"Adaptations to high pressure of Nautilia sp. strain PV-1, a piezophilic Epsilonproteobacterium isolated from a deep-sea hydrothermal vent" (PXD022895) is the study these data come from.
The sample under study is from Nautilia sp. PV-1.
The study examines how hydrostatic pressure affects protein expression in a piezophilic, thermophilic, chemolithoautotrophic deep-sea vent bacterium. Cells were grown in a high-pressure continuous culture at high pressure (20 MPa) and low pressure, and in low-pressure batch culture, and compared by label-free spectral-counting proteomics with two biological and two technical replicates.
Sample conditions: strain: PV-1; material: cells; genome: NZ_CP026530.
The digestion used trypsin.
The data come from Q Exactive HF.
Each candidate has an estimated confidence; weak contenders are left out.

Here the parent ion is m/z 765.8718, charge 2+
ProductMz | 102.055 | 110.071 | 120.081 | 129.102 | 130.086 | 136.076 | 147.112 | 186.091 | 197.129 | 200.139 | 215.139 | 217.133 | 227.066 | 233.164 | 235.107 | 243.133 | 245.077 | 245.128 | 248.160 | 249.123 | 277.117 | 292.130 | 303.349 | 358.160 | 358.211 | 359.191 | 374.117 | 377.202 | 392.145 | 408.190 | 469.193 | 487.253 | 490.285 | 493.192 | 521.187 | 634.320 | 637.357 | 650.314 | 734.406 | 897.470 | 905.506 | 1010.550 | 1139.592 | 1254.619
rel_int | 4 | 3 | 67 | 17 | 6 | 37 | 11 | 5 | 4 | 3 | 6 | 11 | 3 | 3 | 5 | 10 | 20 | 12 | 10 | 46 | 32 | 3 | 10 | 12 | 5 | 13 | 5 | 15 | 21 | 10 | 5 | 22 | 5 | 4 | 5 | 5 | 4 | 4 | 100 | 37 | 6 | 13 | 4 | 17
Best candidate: FEDELYPFIETK
Probability: 99%
Modifications: none | Intensity explained: 91% | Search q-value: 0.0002 | Source protein: ATP synthase subunit alpha (atpA, B9L7Y5) | Position in protein: 453-464 | Measured neutral mass: 1529.729 Da | Order not shown by the fragments: F1-E2
Ions assigned:
  147.112 y1 +K
  248.160 y2 +T
  377.202 y3 +E
  490.285 y4 +I
  637.357 y5 +F
  734.406 y6 +P
  897.470 y7 +Y
  1010.550 y8 +L
  1139.592 y9 +E
  1254.619 y10 +D
  277.117 b2 +FE
  392.145 b3 +D
  521.187 b4 +E
  129.102 y1-H2O
  130.086 y1-NH3
  359.191 y3-H2O
  249.123 a2
  493.192 a4
  215.139 internal EL-CO
  217.133 internal PF-CO
  227.066 internal ED-H2O
  243.133 internal EL
  245.077 internal ED
  245.128 internal PF
  358.160 internal DEL
  358.211 internal PFI
  374.117 internal EDE
  408.190 internal YPF
  487.253 internal PFIE
  102.055 immonium E
  120.081 immonium F
  136.076 immonium Y